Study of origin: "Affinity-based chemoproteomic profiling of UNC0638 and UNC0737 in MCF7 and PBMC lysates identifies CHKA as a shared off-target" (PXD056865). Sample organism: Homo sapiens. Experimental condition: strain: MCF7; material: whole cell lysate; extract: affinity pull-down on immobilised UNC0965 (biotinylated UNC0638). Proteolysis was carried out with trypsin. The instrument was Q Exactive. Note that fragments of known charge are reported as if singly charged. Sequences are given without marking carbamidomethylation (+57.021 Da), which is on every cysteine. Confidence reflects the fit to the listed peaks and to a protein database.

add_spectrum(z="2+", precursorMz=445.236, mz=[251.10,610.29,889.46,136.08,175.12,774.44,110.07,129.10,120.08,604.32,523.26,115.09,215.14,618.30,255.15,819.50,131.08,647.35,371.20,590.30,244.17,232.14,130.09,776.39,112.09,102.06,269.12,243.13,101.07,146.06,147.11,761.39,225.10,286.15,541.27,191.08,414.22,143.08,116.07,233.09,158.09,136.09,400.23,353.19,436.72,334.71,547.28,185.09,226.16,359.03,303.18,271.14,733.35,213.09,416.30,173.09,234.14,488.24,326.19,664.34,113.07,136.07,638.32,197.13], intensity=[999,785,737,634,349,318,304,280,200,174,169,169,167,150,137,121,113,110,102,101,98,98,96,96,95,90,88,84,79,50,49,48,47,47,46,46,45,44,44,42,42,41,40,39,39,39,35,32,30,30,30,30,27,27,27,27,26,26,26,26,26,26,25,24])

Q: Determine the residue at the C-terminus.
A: Arginine (R)

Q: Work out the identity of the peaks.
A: 175.12 y(1) | 400.23 y(3) | 604.32 y(5) | 733.35 y(6) | 286.15 b(2) | 618.30 b(5) | 158.09 y(1)-NH3 | 255.15 y(2)-NH3 | 269.12 b(2)-NH3 | 590.30 a(5) | 436.72 prec-NH3^2 | 889.46 prec | 101.07 Q immonium | 102.06 E immonium | 112.09 R-NH3 immonium | 120.08 F immonium

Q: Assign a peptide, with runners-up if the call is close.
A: {"REGFQPR": 0.95}

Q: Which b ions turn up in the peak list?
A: b2 and b5.